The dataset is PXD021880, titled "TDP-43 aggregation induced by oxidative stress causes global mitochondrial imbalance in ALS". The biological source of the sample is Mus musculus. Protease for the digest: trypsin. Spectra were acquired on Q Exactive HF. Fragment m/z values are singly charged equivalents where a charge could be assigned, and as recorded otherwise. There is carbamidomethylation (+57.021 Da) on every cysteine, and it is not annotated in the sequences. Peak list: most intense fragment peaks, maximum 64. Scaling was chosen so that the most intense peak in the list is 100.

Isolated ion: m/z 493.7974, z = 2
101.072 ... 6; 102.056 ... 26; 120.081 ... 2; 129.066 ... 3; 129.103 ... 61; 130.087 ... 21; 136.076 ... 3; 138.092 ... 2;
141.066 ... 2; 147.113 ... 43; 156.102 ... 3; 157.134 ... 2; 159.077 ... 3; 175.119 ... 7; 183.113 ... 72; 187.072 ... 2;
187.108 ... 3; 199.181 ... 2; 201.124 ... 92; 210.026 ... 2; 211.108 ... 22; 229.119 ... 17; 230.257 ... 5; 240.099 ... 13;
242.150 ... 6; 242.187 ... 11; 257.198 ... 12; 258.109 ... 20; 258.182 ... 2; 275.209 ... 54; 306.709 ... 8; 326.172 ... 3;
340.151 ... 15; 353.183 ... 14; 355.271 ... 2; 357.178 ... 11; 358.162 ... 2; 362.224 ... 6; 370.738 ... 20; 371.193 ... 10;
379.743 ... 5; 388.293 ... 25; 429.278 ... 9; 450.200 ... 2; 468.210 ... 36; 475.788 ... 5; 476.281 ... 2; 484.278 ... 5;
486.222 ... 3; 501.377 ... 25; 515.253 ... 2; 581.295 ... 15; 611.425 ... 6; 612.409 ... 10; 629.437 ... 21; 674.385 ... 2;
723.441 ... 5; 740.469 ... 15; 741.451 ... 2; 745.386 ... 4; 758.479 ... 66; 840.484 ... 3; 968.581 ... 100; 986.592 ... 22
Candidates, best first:
1. EVEQLIKK (firm)
Matched intensity: 75% | Bond coverage: 7 of 7 | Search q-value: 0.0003 | Observed mass: 985.580 Da
Peak identities: Q immonium at 101.07, a1 at 102.06, y1-H2O at 129.10, y1-NH3 at 130.09, y1 at 147.11, a2 at 201.12, b2-H2O at 211.11, b2 at 229.12, internal EQ-H2O at 240.10, internal QL at 242.15, internal IK at 242.19, y2-H2O at 257.20, internal EQ at 258.11, y2-NH3 at 258.18, y2 at 275.21, y5-NH3^2 at 306.71, b3-H2O at 340.15, internal EQL-H2O at 353.18, internal LIK at 355.27, internal VEQ at 357.18, b3 at 358.16, y6-H2O^2 at 370.74, internal EQL at 371.19, y6^2 at 379.74, y3 at 388.29, y7^2 at 429.28, b4-H2O at 468.21, internal EQLI at 484.28, b4 at 486.22, y4 at 501.38, b5-H2O at 581.30, y5-NH3 at 612.41, y5 at 629.44, y6-H2O at 740.47, y6-NH3 at 741.45, y6 at 758.48, b7 at 840.48, precursor at 986.59